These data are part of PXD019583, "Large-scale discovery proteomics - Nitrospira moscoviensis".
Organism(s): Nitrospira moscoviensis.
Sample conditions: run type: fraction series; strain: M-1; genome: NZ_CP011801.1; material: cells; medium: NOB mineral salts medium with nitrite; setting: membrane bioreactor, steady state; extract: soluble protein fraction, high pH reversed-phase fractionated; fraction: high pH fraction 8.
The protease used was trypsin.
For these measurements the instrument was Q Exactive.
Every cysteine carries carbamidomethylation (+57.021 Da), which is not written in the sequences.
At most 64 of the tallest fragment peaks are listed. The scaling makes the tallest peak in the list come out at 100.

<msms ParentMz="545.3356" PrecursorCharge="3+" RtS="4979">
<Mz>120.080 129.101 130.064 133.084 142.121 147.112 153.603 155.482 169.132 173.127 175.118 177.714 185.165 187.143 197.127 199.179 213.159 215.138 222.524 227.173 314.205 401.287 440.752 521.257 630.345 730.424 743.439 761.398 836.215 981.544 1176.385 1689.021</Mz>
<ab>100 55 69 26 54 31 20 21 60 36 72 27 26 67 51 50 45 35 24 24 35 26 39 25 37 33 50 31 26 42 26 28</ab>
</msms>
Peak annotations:
* 175.118 = y(1)+
* 187.143 = a(2)+
* 197.127 = b(2)-H2O+
* 743.439 = y(6)+
* 981.544 = y(8)+
* 440.752 = y(7)++
* 215.138 = b(2)+
* 314.205 = b(3)+
* 401.287 = y(3)+
Best match: LTVLLITHDINLIR (confidence 0.99)
Modified residues: none
Precursor mass error: -4.7 ppm
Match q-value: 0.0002
Precursor neutral mass: 1632.985 Da
Stretches of unproven order: L1-T2, D9-N11